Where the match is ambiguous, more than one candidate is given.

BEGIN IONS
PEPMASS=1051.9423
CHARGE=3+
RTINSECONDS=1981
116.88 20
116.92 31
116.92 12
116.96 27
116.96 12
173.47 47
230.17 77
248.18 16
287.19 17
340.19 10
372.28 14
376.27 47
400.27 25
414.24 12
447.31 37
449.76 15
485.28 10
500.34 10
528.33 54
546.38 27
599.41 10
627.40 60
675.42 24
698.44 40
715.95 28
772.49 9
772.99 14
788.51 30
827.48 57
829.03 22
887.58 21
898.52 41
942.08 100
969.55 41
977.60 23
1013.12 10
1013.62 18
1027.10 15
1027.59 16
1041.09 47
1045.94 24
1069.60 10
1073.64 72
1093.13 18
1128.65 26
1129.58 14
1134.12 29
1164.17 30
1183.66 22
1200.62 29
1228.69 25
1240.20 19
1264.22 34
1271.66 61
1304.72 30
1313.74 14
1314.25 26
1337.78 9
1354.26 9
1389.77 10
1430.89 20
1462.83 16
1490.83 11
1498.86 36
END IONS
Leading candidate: (tmt)-GLQVAEAAC(cam)AAPELLK(tmt)GEVLEVAK(tmt)
Chance of being right: 0.99
Formula: C132[13C]12H244N31[15N]3O41S
Error: -1.2 ppm
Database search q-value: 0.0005
Measured neutral mass: 3152.805 Da
Fragment ions: [(942.08, "y13++"), (230.17, "tag ion"), (1073.64, "y8"), (1271.66, "b11"), (627.40, "b4"), (827.48, "b6"), (528.33, "b3"), (376.27, "y1"), (1041.09, "b16++"), (969.55, "b8"), (898.52, "b7"), (698.44, "b5"), (447.31, "y2"), (1264.22, "y20++"), (1164.17, "y18++"), (1304.72, "b21++"), (788.51, "y5"), (1200.62, "b10"), (1134.12, "b18++"), (715.95, "y9++"), (546.38, "y3"), (1128.65, "y17++"), (1314.25, "y21++ isotope"), (400.27, "b2"), (1228.69, "y19++"), (675.42, "y4"), (1045.94, "precursor-H2O+++"), (977.60, "y14++"), (1183.66, "b19++"), (829.03, "y11++"), (887.58, "y6"), (1430.89, "y9"), (1240.20, "b20++"), (1093.13, "y16++"), (1013.62, "y15++ isotope"), (287.19, "b1"), (1129.58, "b9"), (772.99, "y10++ isotope"), (1313.74, "y21++"), (372.28, "a2"), (1389.77, "b23++"), (599.41, "a4"), (500.34, "a3"), (1069.60, "b17++"), (1013.12, "y15++"), (340.19, "int(PEL)"), (1354.26, "b22++"), (772.49, "y10++")]

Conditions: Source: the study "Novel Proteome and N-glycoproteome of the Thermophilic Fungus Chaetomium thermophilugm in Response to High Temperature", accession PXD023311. The sample was sourced from Thermochaetoides thermophila. The study asks how the thermophilic fungus Chaetomium thermophilum adapts to high temperature. Mycelia grown for 3 days at the minimum, optimum and maximum growth temperatures (30, 50 and 55 °C) were compared by TMT-labelled quantitative proteomics and HILIC-enriched N-glycoproteomics. Digestion: trypsin. Instrument: Q Exactive Plus, HCD.